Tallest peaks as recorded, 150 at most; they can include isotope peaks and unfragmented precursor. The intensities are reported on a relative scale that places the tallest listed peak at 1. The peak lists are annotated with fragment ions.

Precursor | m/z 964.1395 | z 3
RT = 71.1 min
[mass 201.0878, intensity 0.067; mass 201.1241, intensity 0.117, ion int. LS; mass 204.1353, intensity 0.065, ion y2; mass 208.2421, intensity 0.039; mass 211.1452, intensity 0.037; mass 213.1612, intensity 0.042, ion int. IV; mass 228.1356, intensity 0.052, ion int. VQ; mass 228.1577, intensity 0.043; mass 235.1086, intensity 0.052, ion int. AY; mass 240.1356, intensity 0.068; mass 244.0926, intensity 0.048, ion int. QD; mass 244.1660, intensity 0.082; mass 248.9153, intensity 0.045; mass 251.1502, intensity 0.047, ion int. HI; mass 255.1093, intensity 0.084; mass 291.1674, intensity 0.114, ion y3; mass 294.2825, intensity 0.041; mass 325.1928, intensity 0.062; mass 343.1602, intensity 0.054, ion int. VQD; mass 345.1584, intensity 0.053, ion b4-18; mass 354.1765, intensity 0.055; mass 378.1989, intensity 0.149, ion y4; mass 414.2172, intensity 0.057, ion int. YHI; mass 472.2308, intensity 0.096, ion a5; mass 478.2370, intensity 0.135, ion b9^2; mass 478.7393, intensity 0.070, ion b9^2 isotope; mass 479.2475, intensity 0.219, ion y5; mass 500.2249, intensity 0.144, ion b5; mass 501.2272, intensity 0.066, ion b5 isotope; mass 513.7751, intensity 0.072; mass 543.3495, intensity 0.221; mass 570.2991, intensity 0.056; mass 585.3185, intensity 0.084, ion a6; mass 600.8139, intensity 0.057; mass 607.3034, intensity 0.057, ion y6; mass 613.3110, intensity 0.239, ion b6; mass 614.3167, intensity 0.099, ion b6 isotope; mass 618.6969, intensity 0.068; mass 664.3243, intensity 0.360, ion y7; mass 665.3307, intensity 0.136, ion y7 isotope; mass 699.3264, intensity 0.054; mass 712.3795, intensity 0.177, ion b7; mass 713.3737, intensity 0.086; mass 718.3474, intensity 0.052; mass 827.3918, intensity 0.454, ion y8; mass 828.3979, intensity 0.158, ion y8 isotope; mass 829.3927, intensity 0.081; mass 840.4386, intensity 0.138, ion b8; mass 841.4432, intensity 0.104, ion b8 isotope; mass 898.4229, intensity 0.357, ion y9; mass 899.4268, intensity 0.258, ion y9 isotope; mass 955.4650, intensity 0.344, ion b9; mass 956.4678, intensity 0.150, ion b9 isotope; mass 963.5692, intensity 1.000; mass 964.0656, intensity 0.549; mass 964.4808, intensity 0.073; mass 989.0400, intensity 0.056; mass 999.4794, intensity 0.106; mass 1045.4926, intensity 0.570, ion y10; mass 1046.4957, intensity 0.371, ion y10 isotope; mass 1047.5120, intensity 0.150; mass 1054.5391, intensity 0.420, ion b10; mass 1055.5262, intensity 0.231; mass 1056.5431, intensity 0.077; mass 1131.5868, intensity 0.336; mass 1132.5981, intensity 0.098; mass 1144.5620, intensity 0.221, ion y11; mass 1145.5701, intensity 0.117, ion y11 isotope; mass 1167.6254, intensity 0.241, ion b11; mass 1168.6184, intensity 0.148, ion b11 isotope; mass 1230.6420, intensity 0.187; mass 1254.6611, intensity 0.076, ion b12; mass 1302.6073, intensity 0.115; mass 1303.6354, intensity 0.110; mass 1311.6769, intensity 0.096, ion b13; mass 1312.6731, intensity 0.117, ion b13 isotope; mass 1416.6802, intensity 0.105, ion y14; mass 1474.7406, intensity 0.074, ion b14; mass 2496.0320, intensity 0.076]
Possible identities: {"GAAYHIVQDVLSGYNGTVFAYGQTSSGK": "99%"}
Calculated monoisotopic mass: 2889.3933 Da
Intensity explained: 62%
Bonds covered: 20 of 27
Measured neutral mass: 2889.397 Da
Stretches of unproven order: G1-H5, N15-T17, G27-K28

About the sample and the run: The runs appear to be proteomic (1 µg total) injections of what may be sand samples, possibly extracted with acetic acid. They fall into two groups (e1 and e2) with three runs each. Digestion: trypsin. Peptides were fragmented with HCD.